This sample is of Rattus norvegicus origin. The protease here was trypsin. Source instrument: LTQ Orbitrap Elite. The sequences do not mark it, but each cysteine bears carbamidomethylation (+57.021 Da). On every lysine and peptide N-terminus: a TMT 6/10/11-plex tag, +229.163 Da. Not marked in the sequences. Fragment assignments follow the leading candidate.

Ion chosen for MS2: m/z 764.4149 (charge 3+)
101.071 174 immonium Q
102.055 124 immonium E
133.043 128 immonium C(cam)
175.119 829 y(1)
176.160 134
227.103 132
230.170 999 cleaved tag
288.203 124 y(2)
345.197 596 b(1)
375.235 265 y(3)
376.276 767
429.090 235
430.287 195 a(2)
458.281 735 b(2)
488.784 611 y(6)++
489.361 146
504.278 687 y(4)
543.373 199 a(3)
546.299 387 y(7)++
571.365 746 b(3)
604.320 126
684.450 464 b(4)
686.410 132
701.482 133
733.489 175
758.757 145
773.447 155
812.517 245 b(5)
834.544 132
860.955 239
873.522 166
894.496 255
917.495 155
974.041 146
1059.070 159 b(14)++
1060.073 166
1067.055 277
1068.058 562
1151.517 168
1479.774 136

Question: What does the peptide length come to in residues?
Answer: 15 residues long.

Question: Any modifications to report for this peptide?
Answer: Nope.

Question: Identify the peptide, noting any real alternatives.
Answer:
  DLILQCLDDKDESIR (near certain)

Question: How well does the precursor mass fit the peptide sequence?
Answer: The calculated value is m/z 764.4154, and the resulting error is -0.7 ppm.

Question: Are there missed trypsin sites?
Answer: Uncut after K10; total 1.